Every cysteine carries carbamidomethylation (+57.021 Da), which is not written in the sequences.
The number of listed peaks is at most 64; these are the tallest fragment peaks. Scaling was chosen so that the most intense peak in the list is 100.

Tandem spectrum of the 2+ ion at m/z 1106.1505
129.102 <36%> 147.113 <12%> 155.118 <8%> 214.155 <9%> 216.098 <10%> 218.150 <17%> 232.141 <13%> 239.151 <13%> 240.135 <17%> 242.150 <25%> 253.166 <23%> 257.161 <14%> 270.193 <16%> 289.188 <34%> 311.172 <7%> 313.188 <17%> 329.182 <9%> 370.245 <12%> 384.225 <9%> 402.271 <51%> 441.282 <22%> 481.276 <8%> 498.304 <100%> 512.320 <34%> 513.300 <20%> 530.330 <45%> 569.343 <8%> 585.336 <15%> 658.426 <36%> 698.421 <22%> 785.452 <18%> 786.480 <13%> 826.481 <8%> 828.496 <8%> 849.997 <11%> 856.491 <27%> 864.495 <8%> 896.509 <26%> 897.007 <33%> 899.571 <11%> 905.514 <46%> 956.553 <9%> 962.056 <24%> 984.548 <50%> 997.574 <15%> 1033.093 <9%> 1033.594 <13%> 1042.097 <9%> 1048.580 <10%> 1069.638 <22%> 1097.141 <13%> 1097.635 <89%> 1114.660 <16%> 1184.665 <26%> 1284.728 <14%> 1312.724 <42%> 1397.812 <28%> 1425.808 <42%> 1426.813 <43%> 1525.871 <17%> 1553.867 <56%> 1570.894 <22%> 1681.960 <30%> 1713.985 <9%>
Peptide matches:
- IRIDSLSAQLSQLQKQLAAK - almost certain
Molecular formula: C96H171N29O30; Mass error: +5.3 ppm; Matched intensity: 89%; Cleavages seen: 17 of 19; Order taken from the database: I1-R2, I3-D4
Fragment ions:
129.102 <36%>[y1-H2O] 147.113 <12%>[y1] 155.118 <8%>[n/a] 214.155 <9%>[QL-CO internal] 216.098 <10%>[SQ internal] 218.150 <17%>[y2] 232.141 <13%>[n/a] 239.151 <13%>[n/a] 240.135 <17%>[n/a] 242.150 <25%>[QL internal] 253.166 <23%>[b2-NH3] 257.161 <14%>[QK internal] 270.193 <16%>[b2] 289.188 <34%>[y3] 311.172 <7%>[QLS-H2O internal] 313.188 <17%>[AQL internal] 329.182 <9%>[QLS internal] 370.245 <12%>[LQK internal] 384.225 <9%>[QLAA internal] 402.271 <51%>[y4] 441.282 <22%>[KQLA internal] 481.276 <8%>[b4-NH3] 498.304 <100%>[b4] 512.320 <34%>[n/a] 513.300 <20%>[y5-NH3] 530.330 <45%>[y5] 569.343 <8%>[n/a] 585.336 <15%>[b5] 658.426 <36%>[y6] 698.421 <22%>[b6] 785.452 <18%>[b7] 786.480 <13%>[y7] 826.481 <8%>[n/a] 828.496 <8%>[a8] 849.997 <11%>[n/a] 856.491 <27%>[b8] 864.495 <8%>[n/a] 896.509 <26%>[b16-H2O^2] 897.007 <33%>[b16-NH3^2] 899.571 <11%>[y8] 905.514 <46%>[b16^2] 956.553 <9%>[a9] 962.056 <24%>[b17^2] 984.548 <50%>[b9] 997.574 <15%>[b18^2] 1033.093 <9%>[b19^2] 1033.594 <13%>[b19^2+i] 1042.097 <9%>[n/a] 1048.580 <10%>[n/a] 1069.638 <22%>[a10] 1097.141 <13%>[p-H2O^2] 1097.635 <89%>[b10] 1114.660 <16%>[y10] 1184.665 <26%>[b11] 1284.728 <14%>[a12] 1312.724 <42%>[b12] 1397.812 <28%>[a13] 1425.808 <42%>[b13] 1426.813 <43%>[b13+i] 1525.871 <17%>[a14] 1553.867 <56%>[b14] 1570.894 <22%>[n/a] 1681.960 <30%>[b15] 1713.985 <9%>[y16]

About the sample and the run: Sample source (organism): Homo sapiens. The sample: clinical group: histologically normal; time: adult; material: rectum; extract: basic reversed-phase peptide fractionation; method: basic reversed-phase fractionation, LTQ Orbitrap Elite; fraction: 15. The digesting enzyme was trypsin. Fragmentation was done with HCD.